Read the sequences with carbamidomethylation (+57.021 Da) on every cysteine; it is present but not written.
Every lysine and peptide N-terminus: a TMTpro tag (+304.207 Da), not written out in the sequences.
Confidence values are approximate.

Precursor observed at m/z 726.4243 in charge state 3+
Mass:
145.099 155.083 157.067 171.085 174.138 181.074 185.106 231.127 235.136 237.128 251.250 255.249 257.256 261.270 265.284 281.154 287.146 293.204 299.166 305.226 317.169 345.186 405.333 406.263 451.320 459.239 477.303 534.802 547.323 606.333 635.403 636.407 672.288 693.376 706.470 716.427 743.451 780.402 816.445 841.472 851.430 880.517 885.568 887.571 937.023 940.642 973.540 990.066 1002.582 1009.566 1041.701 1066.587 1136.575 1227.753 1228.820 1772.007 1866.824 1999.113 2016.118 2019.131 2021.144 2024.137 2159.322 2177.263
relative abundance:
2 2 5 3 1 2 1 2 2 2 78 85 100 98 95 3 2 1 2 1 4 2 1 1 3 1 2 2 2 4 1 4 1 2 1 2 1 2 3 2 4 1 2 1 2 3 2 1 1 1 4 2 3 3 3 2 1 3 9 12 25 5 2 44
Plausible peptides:
1. TAESSAVADTGKK	90%
Modified residues: only the fixed ones
Elemental formula: C75[13C]21H164N18[15N]6O31
Precursor error: -0.5 ppm
Intensity explained: 12%
Backbone bonds with an ion: 10 of 12
Protein: NADH dehydrogenase [ubiquinone] 1 alpha subcomplex subunit 7 (Ndufa7, G3I5R3)
Organism: Cricetulus griseus
Neutral mass: 2176.251 Da
Peaks accounted for:
451.320: y1
940.642: y3
1041.701: y4
1227.753: y6
1772.007: y12
406.263: b1
477.303: b2
606.333: b3
693.376: b4
780.402: b5
851.430: b6
1136.575: b9
2177.263: prec

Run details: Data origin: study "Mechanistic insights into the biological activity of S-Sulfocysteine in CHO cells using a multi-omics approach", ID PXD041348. Source organism: Cricetulus griseus. Sample details: run type: fraction series; strain: CHO-K1 GS; material: cells; extract: tryptic peptides, high pH reversed-phase fraction; fraction: fraction 3. enzyme=trypsin. Analysis was carried out on timsTOF Pro.